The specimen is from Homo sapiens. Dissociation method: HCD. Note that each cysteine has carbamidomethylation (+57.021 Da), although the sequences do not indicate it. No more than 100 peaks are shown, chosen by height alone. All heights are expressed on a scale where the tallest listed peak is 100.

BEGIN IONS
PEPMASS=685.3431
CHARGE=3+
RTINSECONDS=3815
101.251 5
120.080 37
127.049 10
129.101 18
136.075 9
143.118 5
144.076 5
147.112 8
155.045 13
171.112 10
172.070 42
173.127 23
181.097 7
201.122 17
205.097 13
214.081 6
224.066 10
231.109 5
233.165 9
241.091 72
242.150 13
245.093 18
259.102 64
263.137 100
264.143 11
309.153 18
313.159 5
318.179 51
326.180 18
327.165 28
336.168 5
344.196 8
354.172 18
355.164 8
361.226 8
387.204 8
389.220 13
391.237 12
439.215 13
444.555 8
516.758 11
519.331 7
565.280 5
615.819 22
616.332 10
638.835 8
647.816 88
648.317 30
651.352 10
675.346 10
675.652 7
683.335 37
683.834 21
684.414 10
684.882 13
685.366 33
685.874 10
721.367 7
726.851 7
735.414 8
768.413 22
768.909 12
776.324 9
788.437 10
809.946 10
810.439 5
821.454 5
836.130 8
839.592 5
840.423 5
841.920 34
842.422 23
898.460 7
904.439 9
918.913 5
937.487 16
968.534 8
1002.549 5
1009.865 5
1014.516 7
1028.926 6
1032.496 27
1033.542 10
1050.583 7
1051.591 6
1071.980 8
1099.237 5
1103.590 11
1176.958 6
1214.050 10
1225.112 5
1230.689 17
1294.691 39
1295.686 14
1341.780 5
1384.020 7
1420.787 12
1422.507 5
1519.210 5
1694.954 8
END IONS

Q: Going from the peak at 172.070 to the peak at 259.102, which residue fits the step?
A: Between the peaks lies a gap of 87.032, matching serine (S), for which the residue mass is 87.032.

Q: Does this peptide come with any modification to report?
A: Yes. On the peptide: oxidation on M10.

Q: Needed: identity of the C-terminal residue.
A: Phenylalanine [F].

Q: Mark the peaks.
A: 263.137 (y2+ +PF) | 519.331 (y4+ +KK) | 647.816 (y11++) | 683.335 (y12++ +A) | 841.920 (y15++ +FGL) | 898.460 (y16++ +I) | 172.070 (b2+ +GN) | 259.102 (b3+ +S) | 615.819 (y11-CH4SO++) | 155.045 (b2-NH3+) | 241.091 (b3-H2O+) | 354.172 (b4-H2O+) | 840.423 (b9-NH3+) | 144.076 (a2+) | 231.109 (a3+) | 143.118 (int. GL-CO) | 171.112 (int. GL) | 173.127 (int. SI-CO) | 201.122 (int. SI) | 205.097 (int. FG) | 242.150 (int. GLA) | 245.093 (int. PM(+15.99)) | 318.179 (int. IFG) | 120.080 (immonium F) | 264.143 (y2+ 13C) | 648.317 (y11++ 13C) | 683.834 (y12++ 13C) | 842.422 (y15++ 13C)

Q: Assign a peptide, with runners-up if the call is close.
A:
1. GNSIFGLAPM(+15.99)LSDTDKKPF (0.99)

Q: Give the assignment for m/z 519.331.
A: Ion y4+ is the peak at m/z 519.331: the last 4 residues (KKPF), charge 1+.

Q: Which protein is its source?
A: Alkaline phosphatase, tissue-nonspecific isozyme (ALPL, P05186), residues 392 to 410.

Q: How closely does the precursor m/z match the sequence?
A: Using the theoretical m/z of 685.3470, one obtains an error of -5.6 ppm.

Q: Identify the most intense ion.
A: Ion y2+ is the peak at m/z 263.137: the last 2 residues (PF), charge 1+.